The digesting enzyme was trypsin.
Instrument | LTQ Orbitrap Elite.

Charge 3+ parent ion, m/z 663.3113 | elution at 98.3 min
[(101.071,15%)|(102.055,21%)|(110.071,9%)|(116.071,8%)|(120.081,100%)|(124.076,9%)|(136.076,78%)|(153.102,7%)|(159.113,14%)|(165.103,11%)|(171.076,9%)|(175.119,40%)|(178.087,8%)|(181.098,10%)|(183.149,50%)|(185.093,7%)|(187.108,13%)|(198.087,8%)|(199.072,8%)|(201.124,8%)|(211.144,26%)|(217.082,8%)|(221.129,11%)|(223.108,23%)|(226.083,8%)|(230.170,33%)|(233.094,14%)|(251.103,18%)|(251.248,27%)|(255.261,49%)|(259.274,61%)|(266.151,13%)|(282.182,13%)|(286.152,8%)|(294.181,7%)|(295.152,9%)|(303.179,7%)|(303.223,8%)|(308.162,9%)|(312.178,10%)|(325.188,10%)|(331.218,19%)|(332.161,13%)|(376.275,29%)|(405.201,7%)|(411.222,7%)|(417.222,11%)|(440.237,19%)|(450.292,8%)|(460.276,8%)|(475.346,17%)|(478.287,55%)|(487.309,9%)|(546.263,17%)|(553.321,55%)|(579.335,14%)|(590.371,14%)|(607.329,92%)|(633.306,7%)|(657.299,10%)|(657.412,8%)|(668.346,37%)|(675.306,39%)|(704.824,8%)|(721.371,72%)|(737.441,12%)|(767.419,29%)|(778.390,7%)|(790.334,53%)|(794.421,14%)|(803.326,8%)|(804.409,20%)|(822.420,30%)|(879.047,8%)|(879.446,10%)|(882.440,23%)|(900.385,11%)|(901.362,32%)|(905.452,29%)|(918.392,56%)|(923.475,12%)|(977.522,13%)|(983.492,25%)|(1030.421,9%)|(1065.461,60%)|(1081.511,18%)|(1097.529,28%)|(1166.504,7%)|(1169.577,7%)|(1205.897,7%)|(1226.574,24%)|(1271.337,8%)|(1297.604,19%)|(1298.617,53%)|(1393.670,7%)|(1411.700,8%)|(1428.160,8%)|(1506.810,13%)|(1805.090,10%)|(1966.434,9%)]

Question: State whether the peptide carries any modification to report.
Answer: Yes, this peptide has a TMT 6/10/11-plex tag on the N-terminus.

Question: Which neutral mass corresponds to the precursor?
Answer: Computed: 1986.912 Da. Method: (m/z − 1.00728) × 3.

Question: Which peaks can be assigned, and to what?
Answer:
175.119,y1 +R
303.179,y2 +Q
417.222,y3 +N
546.263,y4 +E
675.306,y5 +E
790.334,y6 +D
918.392,y7 +Q
1065.461,y8 +F
1166.504,y9 +T
331.218,b1 +[+229.1629]-T
478.287,b2 +F
607.329,b3 +E
721.371,b4 +N
822.420,b5 +T
923.475,b6 +T
286.152,y2-NH3
900.385,y7-H2O
901.362,y7-NH3
460.276,b2-H2O
804.409,b5-H2O
905.452,b6-H2O
303.223,a1
450.292,a2
579.335,a3
794.421,a5
101.071,imm. Q
102.055,imm. E
120.081,imm. F
230.170,whole tag

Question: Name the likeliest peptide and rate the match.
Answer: [+229.1629]-TFENTTFQDEENQR
Confidence: 99%